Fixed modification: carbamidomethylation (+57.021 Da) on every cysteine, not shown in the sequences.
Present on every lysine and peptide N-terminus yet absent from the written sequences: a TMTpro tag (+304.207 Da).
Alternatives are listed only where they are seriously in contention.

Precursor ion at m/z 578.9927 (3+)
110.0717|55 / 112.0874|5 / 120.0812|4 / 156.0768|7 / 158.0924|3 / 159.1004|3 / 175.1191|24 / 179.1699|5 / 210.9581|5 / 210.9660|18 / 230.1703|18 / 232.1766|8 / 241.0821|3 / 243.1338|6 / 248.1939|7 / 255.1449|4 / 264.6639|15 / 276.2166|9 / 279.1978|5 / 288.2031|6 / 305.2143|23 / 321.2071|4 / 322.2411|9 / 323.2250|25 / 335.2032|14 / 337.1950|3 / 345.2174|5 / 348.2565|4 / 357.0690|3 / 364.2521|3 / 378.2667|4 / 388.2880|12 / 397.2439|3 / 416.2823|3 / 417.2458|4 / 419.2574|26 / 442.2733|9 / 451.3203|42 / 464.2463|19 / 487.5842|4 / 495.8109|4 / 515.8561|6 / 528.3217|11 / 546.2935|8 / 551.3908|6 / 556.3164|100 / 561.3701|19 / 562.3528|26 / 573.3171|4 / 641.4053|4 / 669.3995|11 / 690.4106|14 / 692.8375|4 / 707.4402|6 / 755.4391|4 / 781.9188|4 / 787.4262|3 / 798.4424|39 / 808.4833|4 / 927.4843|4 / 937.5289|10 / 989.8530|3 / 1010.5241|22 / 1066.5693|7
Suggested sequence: NHLEETQQK
Reliability: very high, 99%
Alternative assignments: nothing close
Modified residues: only the fixed ones | Calculated monoisotopic mass: 1733.9557 Da | Explained intensity: 62% | Backbone bonds with an ion: 7 of 8 | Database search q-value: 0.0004 | Source protein: Laminin subunit alpha-5 (LOC103055002, A0A9F2R8Z5) | Position in protein: 753-761 | Organism: Python bivittatus | Order not shown by the fragments: none
Assignments:
- 556.3164: b2
- 110.0717: imm H
- 451.3203: y1
- 798.4424: b4
- 419.2574: b1
- 562.3528: y2-NH3
- 305.2143: tag ion
- 1010.5241: b6-H2O
- 464.2463: b5++
- 561.3701: y2-H2O
- 335.2032: b3++
- 690.4106: y3-NH3
- 669.3995: b3
- 528.3217: a2
- 937.5289: y5
- 1066.5693: y6
- 707.4402: y3
- 243.1338: int LE
- 808.4833: y4
- 641.4053: a3
- 927.4843: b5
- 573.3171: parent-NH3+++

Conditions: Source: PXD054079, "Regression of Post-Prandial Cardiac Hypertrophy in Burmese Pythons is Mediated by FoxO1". The sample derives from Python bivittatus. Sample details: material: heart ventricle tissue; mixed: pooled feeding timepoints (TMT multiplex). Enzyme: trypsin. Instrument of acquisition: Q Exactive HF-X. Fragment m/z values are singly charged equivalents where a charge could be assigned, and as recorded otherwise.